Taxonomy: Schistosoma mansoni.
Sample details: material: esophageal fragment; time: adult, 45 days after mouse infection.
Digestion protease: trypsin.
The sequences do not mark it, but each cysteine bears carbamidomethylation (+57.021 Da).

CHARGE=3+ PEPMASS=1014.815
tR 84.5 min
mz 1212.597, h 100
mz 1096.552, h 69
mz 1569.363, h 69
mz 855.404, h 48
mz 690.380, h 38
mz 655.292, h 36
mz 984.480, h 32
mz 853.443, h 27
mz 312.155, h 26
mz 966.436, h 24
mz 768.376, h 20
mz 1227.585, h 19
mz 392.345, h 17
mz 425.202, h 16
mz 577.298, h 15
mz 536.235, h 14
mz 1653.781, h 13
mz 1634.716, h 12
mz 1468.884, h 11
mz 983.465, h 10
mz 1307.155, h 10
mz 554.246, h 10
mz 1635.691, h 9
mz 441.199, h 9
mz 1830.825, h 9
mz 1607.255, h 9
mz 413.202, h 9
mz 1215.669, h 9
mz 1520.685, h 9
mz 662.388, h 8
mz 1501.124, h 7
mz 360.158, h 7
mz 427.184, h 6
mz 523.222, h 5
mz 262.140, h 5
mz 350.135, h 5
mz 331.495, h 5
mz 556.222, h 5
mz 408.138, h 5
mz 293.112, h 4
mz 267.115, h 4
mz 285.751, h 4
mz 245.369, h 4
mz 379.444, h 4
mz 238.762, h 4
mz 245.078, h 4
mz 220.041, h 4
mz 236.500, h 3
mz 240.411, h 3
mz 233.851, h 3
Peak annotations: 262.140 y2 +DK, 425.202 y3 +Y, 554.246 y4 +E, 655.292 y5 +T, 768.376 y6 +L, 855.404 y7 +S, 983.465 y8 +Q, 1096.552 y9 +L, 1227.585 y10 +M, 1634.716 y13 +DEY, 1830.825 y15 +PV, 577.298 b5, 690.380 b6 +I, 853.443 b7 +Y, 984.480 b8 +M, 1212.597 b10 +ID, 536.235 y4-H2O, 966.436 y8-NH3, 662.388 a6, 245.078 int. DE, 293.112 int. YE, 312.155 int. DPV, 350.135 int. GYE, 360.158 int. MID, 408.138 int. DEY, 427.184 int. DPVD, 441.199 int. PVDE, 523.222 int. YMID
Peptide call: KGYEVIYMIDPVDEYMLQSLTEYDK
ID confidence: secure, 99%
Modified residues: none; Formula: C138H208N28O45S2; Calculated monoisotopic mass: 3041.4290 Da; Bond coverage: 15 of 24; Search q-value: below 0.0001; Observed mass: 3041.423 Da